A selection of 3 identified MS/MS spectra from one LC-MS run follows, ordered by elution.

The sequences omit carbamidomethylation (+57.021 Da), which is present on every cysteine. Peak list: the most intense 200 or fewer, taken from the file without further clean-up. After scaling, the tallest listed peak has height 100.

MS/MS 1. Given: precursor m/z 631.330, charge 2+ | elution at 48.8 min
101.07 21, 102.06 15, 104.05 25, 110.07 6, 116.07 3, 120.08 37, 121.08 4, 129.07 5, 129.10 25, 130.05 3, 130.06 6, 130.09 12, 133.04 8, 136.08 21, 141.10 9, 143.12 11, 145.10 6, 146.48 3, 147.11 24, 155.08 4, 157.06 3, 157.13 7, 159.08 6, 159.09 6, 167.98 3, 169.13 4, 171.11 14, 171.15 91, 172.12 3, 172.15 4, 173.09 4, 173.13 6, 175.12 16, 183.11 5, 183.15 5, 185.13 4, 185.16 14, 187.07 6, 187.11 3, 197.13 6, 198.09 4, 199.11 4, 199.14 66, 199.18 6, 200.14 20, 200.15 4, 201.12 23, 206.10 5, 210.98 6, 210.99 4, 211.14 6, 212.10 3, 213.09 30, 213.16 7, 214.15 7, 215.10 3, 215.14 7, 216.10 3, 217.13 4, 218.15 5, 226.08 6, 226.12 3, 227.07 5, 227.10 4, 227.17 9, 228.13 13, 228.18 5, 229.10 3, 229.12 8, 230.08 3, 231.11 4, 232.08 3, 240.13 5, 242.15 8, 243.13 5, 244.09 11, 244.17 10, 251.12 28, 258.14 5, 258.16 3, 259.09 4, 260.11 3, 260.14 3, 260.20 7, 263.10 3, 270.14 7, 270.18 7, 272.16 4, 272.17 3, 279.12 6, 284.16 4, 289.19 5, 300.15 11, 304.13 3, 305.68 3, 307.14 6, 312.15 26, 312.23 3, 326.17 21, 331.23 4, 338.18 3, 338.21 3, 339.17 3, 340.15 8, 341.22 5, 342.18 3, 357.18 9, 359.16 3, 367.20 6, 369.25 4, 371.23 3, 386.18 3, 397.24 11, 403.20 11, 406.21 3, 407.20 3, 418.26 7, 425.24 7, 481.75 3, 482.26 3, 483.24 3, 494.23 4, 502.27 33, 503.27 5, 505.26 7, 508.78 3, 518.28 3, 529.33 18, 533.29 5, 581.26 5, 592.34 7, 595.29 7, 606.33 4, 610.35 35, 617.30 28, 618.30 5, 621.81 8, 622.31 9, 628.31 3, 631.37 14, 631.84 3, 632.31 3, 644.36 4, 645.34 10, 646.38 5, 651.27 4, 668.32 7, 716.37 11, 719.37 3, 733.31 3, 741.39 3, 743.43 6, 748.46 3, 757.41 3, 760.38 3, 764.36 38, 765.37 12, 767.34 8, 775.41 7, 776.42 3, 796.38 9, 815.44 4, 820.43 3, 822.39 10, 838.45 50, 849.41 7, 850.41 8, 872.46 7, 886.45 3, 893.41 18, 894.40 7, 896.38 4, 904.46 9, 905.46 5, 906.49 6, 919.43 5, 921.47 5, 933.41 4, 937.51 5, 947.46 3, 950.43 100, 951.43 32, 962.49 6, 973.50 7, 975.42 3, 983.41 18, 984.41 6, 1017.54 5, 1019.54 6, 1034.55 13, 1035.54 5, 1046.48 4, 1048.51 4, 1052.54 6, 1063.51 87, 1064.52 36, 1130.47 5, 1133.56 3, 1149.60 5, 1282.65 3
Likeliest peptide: VVLGEFDVNNR
Est. probability: 0.99
Also possible: n/a
Mods: none
Monoisotopic mass: 1260.6463 Da
Explained intensity: 36%
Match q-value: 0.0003
Source protein: A disintegrin and metalloproteinase with thrombospondin motifs adt-1-like isoform X1 (LOC116296579, A0A6P8I650)
Observed mass: 1260.645 Da
Assignments: 175.12 [y1] | 403.20 [y3] | 502.27 [y4] | 617.30 [y5] | 764.36 [y6] | 893.41 [y7] | 950.43 [y8] | 1063.51 [y9] | 199.14 [b2] | 312.23 [b3] | 369.25 [b4] | 760.38 [b7] | 973.50 [b9] | 386.18 [y3-NH3] | 933.41 [y8-NH3] | 1046.48 [y9-NH3] | 171.15 [a2] | 270.18 [int VLG] | 300.15 [int LGE] | 102.06 [imm. E] | 120.08 [imm. F] | 121.08 [imm. F isotope] | 172.15 [a2 isotope] | 200.15 [b2 isotope] | 503.27 [y4 isotope] | 618.30 [y5 isotope] | 765.37 [y6 isotope] | 894.40 [y7 isotope] | 951.43 [y8 isotope] | 1064.52 [y9 isotope]

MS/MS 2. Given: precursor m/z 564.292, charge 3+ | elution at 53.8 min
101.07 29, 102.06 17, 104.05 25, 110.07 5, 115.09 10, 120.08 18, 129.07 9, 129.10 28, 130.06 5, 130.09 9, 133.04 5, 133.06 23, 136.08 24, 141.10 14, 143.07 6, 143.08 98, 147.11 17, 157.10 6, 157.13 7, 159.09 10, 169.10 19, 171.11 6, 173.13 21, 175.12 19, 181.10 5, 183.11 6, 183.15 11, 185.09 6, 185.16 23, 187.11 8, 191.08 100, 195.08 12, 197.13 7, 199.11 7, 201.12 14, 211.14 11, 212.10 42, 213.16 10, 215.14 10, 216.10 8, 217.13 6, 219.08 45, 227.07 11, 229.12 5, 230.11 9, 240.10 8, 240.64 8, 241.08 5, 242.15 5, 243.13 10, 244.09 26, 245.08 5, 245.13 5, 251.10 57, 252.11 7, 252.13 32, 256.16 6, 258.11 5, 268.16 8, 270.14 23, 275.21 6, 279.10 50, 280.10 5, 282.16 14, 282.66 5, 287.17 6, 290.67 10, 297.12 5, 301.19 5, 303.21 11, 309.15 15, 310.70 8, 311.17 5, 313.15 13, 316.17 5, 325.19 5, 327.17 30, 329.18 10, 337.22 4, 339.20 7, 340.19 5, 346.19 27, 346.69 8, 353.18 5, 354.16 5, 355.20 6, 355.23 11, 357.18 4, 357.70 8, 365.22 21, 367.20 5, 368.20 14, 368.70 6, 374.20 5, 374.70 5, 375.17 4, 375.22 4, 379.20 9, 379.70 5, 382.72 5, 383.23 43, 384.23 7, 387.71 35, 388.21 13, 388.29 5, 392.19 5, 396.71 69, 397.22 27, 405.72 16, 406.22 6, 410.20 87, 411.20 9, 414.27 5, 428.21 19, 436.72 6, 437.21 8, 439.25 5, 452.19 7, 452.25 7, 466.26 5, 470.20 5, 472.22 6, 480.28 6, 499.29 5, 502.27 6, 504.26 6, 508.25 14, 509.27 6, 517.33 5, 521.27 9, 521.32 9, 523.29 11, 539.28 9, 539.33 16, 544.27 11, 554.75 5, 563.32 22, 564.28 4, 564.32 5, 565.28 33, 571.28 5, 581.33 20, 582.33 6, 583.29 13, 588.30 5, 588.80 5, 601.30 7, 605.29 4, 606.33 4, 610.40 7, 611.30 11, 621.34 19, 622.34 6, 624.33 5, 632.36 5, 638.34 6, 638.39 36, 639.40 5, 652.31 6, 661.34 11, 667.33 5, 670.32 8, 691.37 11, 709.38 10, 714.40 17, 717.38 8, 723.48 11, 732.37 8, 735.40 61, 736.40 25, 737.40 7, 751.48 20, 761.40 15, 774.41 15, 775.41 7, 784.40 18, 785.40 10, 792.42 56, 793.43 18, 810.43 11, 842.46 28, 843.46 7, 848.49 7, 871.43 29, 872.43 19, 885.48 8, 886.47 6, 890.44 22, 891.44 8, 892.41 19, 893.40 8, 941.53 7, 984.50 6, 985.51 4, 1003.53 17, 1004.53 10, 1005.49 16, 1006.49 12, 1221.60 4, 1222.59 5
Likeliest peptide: QELVSMLEEDELKK
Est. probability: 0.90
Also possible: n/a
Mods: none
Monoisotopic mass: 1689.8495 Da
Explained intensity: 13%
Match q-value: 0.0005
Source protein: ADP-ribosylation factor-like protein 1 (LOC116301497, A0A6P8IHZ8)
Observed mass: 1689.854 Da
Assignments: 147.11 [y1] | 275.21 [y2] | 388.29 [y3] | 517.33 [y4] | 632.36 [y5] | 761.40 [y6] | 890.44 [y7] | 1003.53 [y8] | 502.27 [y8 2+] | 1221.60 [y10] | 611.30 [y10 2+] | 717.38 [y12 2+] | 258.11 [b2] | 129.10 [y1-H2O] | 130.09 [y1-NH3] | 436.72 [y7-H2O 2+] | 437.21 [y7-NH3 2+] | 240.10 [b2-H2O] | 241.08 [b2-NH3] | 353.18 [b3-H2O] | 354.16 [b3-NH3] | 452.25 [b4-H2O] | 539.28 [b5-H2O] | 670.32 [b6-H2O] | 784.40 [b7-NH3] | 101.07 [a1] | 230.11 [a2] | 102.06 [imm. E] | 104.05 [imm. M] | 785.40 [b7-NH3 isotope] | 891.44 [y7 isotope] | 1004.53 [y8 isotope]

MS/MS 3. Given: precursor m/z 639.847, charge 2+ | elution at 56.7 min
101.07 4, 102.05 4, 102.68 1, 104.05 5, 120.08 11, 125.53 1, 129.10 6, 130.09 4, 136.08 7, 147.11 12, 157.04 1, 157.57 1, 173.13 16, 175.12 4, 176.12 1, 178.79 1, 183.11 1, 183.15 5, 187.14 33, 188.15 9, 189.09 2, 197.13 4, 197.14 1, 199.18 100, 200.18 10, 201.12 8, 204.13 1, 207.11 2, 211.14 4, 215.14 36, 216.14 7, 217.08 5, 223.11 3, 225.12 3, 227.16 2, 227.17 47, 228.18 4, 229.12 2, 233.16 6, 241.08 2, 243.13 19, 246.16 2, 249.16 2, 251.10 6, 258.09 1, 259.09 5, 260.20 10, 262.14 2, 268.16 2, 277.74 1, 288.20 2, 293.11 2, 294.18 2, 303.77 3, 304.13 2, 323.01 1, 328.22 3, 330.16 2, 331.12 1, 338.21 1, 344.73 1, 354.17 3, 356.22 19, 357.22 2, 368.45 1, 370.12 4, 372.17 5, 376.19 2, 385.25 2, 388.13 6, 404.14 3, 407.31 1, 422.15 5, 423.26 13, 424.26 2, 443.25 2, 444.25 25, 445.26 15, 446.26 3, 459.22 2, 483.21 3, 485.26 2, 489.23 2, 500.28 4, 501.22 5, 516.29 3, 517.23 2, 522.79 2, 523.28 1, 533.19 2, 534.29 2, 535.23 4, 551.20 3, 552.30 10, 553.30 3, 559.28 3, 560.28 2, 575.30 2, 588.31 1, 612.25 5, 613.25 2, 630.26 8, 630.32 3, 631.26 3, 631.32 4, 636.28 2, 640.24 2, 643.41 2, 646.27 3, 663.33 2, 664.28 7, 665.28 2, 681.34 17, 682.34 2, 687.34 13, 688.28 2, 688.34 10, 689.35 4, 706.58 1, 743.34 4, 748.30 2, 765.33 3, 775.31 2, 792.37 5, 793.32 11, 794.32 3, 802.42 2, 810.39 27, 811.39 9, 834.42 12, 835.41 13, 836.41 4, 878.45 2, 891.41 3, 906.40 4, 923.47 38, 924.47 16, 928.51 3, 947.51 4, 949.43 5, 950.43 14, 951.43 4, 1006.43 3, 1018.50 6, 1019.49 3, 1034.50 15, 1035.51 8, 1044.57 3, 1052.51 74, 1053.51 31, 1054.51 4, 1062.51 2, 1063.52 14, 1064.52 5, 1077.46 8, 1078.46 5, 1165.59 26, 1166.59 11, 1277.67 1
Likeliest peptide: ILELEEEYIK
Est. probability: 0.99
Also possible: n/a
Mods: none
Monoisotopic mass: 1277.6755 Da
Explained intensity: 54%
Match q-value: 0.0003
Source protein: T-complex protein 1 subunit gamma (LOC116306122, A0A6P8IY04)
Observed mass: 1277.679 Da
Assignments: 147.11 [y1] | 260.20 [y2] | 423.26 [y3] | 552.30 [y4] | 681.34 [y5] | 810.39 [y6] | 923.47 [y7] | 1052.51 [y8] | 1165.59 [y9] | 227.17 [b2] | 356.22 [b3] | 129.10 [y1-H2O] | 130.09 [y1-NH3] | 534.29 [y4-H2O] | 663.33 [y5-H2O] | 792.37 [y6-H2O] | 1034.50 [y8-H2O] | 338.21 [b3-H2O] | 199.18 [a2] | 328.22 [a3] | 225.12 [int LE-H2O] | 241.08 [int EE-H2O] | 243.13 [int LE] | 259.09 [int EE] | 293.11 [int EY] | 354.17 [int ELE-H2O] | 370.12 [int EEE-H2O] | 372.17 [int ELE] | 388.13 [int EEE] | 404.14 [int EEY-H2O] | 422.15 [int EEY] | 485.26 [int LELE] | 501.22 [int ELEE] | 535.23 [int EEYI] | 551.20 [int EEEY] | 102.05 [imm. E] | 136.08 [imm. Y] | 200.18 [a2 isotope] | 228.18 [b2 isotope] | 357.22 [b3 isotope] | 424.26 [y3 isotope] | 553.30 [y4 isotope] | 682.34 [y5 isotope] | 811.39 [y6 isotope] | 924.47 [y7 isotope] | 1035.51 [y8-H2O isotope] | 1053.51 [y8 isotope] | 1166.59 [y9 isotope]
Likely also present: TLLDFGADPTAR (2+, m/z 638.83): 175.12 [y1] | 215.14 [b2] | 246.16 [y2] | 443.25 [b4] | 444.25 [y4] | 559.28 [y5] | 630.32 [y6] | 687.34 [y7] | 949.43 [y9] | 1062.51 [y10]

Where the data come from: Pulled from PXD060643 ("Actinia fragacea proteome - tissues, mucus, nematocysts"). Source species: Actinia fragacea. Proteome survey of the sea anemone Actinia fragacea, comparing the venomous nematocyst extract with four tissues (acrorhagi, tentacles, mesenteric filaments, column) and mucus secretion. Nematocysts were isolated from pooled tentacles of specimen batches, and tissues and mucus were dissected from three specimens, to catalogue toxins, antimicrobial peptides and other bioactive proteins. Protein cleavage by trypsin. Acquired on Q Exactive HF.